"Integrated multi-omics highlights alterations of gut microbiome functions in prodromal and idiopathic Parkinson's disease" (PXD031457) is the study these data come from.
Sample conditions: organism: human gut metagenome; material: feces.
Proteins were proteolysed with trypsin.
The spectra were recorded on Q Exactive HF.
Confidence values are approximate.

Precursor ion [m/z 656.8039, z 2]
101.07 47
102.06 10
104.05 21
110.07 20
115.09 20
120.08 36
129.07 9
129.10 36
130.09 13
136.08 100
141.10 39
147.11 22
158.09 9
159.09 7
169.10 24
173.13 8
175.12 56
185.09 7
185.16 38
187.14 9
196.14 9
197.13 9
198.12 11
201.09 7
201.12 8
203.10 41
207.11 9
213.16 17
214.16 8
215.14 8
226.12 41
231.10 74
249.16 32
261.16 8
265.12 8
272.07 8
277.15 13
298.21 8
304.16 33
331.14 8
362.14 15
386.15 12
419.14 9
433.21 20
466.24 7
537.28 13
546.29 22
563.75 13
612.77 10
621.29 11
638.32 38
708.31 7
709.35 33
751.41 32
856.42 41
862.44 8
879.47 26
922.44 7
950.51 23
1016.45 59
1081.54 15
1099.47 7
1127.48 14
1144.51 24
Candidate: APQC(+57.02)FYIEER
Confidence in the match: confident, 99%
Calculated mass: 1311.5918 Da | Share of listed intensity explained: 52% | Bond coverage: 9 of 9 | Order not fixed by the main ion series: none
Identified fragments: 101.07 = immonium Q; 102.06 = immonium E; 120.08 = immonium F; 136.08 = immonium Y; 141.10 = a2; 158.09 = y1-NH3; 169.10 = b2; 175.12 = y1; 198.12 = int. PQ-CO; 226.12 = int. PQ; 249.16 = int. YI-CO; 277.15 = int. YI; 304.16 = y2; 386.15 = int. PQC(+57.02); 433.21 = y3; 546.29 = y4; 563.75 = y8-H2O(2+); 612.77 = y9-NH3(2+); 621.29 = y9(2+); 709.35 = y5; 856.42 = y6; 1016.45 = y7; 1127.48 = y8-NH3; 1144.51 = y8